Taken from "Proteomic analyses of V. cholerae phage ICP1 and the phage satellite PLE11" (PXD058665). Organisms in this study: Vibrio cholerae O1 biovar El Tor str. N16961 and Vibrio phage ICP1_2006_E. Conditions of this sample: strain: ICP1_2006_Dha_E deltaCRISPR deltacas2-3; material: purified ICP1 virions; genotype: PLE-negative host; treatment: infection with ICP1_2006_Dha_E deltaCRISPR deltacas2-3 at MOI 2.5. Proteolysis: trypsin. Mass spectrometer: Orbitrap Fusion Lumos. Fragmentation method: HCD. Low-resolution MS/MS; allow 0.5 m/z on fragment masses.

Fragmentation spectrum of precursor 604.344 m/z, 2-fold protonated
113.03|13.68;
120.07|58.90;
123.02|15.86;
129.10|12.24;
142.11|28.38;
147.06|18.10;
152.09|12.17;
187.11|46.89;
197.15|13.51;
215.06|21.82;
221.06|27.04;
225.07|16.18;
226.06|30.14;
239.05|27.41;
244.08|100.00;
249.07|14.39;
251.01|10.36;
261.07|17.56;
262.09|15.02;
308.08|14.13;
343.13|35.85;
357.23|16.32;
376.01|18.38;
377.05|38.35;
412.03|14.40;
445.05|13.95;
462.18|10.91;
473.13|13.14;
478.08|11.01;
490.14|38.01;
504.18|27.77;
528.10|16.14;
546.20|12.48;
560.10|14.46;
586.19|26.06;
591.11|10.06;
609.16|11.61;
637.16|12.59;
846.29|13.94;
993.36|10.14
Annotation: 147.06 -> y1+, 244.08 -> y2+, 357.23 -> y3+, 504.18 -> y4+, 846.29 -> y7+, 993.36 -> y8+, 215.06 -> b2+, 591.11 -> b5+, 129.10 -> y1-H2O+, 226.06 -> y2-H2O+, 197.15 -> b2-H2O+, 187.11 -> a2+, 120.07 -> imm F
Sequences that fit: {"ITFNDLFIPK": "99%"}
Mods: none | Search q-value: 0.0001 | Neutral mass: 1206.673 Da | Residues whose order the peaks leave open: I1-T2, N4-D5